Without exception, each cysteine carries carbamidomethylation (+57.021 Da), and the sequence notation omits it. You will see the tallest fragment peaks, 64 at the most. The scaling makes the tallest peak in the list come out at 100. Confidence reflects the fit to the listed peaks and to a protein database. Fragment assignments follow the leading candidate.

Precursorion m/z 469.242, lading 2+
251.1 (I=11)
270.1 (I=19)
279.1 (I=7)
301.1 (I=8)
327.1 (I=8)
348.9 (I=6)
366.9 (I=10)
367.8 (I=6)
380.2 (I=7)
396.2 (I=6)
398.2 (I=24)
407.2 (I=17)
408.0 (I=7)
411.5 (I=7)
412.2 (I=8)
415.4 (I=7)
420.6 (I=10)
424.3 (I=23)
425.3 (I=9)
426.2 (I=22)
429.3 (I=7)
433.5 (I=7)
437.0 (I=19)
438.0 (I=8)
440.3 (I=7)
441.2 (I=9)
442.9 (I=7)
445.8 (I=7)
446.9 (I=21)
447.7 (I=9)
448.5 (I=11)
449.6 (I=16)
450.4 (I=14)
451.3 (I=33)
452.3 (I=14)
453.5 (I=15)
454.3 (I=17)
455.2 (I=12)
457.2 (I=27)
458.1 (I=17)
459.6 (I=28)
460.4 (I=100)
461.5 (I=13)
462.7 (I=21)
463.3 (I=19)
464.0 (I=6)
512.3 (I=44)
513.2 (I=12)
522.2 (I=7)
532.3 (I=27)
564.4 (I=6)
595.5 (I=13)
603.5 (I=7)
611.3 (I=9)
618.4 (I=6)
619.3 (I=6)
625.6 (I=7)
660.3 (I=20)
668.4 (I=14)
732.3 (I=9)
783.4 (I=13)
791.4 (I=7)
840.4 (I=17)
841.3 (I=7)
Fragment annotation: 301.1 y3 +PGK, 398.2 y4 +P, 512.3 y6 +GG, 611.3 y7 +V, 668.4 y8 +G, 783.4 y9 +D, 840.4 y10 +G, 270.1 b3 +PGD, 327.1 b4 +G, 426.2 b5 +V, 791.4 b10, 380.2 y4-H2O, 522.2 b7-H2O, 460.4 parent-H2O++, 513.2 y6 M+1, 841.3 y10 M+1
First choice: PGDGVGGPPGK
Match probability: 0.99
PTMs: none | Theoretical neutral mass: 936.4665 Da | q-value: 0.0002 | Observed mass: 936.469 Da | Termini: one end was not made by the enzyme | Residues the ladder does not order: P9-G10

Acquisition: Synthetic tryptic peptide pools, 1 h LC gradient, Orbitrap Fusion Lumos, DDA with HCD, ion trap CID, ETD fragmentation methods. Conditions of this sample: run type: standard; material: synthetic tryptic peptide pool. The experiment used CID for fragmentation. Expect fragment mass errors of up to 0.5 m/z. Source: synthetic peptides.